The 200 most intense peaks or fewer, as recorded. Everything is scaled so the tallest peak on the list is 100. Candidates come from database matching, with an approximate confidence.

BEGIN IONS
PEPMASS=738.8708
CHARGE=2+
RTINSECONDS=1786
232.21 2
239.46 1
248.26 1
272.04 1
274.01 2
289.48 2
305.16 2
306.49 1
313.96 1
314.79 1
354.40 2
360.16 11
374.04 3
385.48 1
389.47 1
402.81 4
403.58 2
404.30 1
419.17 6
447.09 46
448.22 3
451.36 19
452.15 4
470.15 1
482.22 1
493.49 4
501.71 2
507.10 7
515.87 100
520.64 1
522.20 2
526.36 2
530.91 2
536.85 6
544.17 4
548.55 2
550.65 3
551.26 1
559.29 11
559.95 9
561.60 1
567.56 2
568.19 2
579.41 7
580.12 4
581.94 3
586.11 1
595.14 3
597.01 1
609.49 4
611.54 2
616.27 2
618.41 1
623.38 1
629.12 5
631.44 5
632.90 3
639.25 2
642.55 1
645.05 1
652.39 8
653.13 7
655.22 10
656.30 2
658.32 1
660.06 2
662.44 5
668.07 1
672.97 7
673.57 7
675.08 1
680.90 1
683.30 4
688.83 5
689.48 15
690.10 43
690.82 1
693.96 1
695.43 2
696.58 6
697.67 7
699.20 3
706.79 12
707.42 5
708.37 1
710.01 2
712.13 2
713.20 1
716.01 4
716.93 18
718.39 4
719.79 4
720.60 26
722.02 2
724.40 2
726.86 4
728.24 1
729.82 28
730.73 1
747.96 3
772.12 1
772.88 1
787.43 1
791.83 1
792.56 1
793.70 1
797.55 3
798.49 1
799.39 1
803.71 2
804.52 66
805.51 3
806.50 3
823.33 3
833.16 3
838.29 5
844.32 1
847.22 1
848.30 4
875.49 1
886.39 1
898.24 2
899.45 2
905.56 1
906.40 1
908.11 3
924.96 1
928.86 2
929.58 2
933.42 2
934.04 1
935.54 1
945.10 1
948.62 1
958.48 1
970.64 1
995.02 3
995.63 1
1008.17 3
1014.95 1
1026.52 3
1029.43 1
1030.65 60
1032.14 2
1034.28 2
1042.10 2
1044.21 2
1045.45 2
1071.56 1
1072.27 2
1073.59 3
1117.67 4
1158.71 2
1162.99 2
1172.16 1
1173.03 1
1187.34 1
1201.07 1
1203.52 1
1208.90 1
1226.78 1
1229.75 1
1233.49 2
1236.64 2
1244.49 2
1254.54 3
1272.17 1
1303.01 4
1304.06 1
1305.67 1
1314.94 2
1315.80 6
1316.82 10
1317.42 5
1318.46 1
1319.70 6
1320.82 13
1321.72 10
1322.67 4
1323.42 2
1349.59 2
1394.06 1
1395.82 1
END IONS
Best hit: (ac)-MDASPEPQQK(tmtpro) [0.99]
Calculated mass: 1475.7251 Da
Mass error: +1.3 ppm
Explained intensity: 46%
Backbone bonds with an ion: 8 of 9
Organism: Mus musculus
Stretches of unproven order: D2-A3
Matched peaks:
y1	451.36
y2	579.41
y3	707.42
y4	804.52
y6	1030.65
y6 2+	515.87
y7	1117.67
y7 2+	559.29
y9 2+	652.39
b3	360.16
b4	447.09
b5	544.17
b9	1026.52
y3-H2O	689.48
b6-H2O	655.22
a4	419.17
precursor-H2O 2+	729.82
b4 13C	448.22
b6-H2O 13C	656.30
y3 13C	708.37
y4 13C	805.51

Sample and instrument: The biological source of the sample is Mus musculus. Experimental condition: material: liver; mixed channels: liver from 8 mouse strains (129S1/SvImJ, A/J, C57BL/6J, CAST/EiJ, NOD/ShiLtJ, NZO/HlLtJ, PWK/PhJ, WSB/EiJ). The proteins were cleaved with trypsin. Instrument used: Orbitrap Eclipse. Fragmentation used: CID. Expect fragment mass errors of up to 0.5 m/z.